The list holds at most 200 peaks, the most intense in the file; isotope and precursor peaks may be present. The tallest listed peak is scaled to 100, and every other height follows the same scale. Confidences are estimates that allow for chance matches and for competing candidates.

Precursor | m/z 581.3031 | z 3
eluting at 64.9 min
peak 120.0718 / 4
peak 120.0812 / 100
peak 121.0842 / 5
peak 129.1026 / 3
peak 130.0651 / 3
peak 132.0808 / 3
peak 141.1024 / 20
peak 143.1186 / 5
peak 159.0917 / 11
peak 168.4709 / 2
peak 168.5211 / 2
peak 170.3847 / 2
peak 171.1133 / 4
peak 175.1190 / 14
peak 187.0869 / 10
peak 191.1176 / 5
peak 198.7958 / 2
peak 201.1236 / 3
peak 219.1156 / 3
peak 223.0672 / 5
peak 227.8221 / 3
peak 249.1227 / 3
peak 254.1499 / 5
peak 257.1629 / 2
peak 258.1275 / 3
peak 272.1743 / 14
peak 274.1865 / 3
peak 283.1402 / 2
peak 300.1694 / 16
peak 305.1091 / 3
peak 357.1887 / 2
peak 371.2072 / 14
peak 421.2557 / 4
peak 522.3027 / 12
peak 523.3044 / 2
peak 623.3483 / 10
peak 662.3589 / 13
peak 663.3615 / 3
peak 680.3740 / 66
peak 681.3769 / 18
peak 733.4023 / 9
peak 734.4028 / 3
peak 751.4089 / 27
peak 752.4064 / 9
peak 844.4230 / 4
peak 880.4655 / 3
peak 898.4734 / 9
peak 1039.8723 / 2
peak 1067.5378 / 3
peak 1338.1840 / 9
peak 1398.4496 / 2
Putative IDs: {"LWAVTSGEFAGTTFVR": "99%"}
Formula: C81H120N20O23
Precursor mass error: +2.3 ppm
Backbone bonds with an ion: 10 of 15
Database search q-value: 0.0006
Identified fragments: 120.0812 imm. F, 121.0842 imm. F iso1, 143.1186 int(AV-CO), 159.0917 imm. W, 171.1133 int(AV), 175.1190 y1, 201.1236 int(VT), 249.1227 int(TF), 257.1629 y2-NH3, 272.1743 a2, 274.1865 y2, 300.1694 b2, 357.1887 int(WAV), 371.2072 b3, 421.2557 y3, 522.3027 y4, 523.3044 y4 iso1, 623.3483 y5, 662.3589 y6-H2O, 663.3615 y6-H2O iso1, 680.3740 y6, 681.3769 y6 iso1, 733.4023 y7-H2O, 734.4028 y7-H2O iso1, 751.4089 y7, 752.4064 y7 iso1, 844.4230 b8, 880.4655 y8-H2O, 898.4734 y8

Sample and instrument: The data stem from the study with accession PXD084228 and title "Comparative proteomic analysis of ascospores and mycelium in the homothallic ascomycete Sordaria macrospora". Sampled organism(s): Sordaria macrospora. The study compares the proteomes of wild-type Sordaria macrospora sexual spores (ascospores) and vegetative mycelium to understand spore stress resistance. Three biological replicates per stage were analysed by label-free quantitative LC-MS after gel fractionation of each sample. Proteins were digested with trypsin. The instrument was Q Exactive HF, and the fragmentation method was HCD.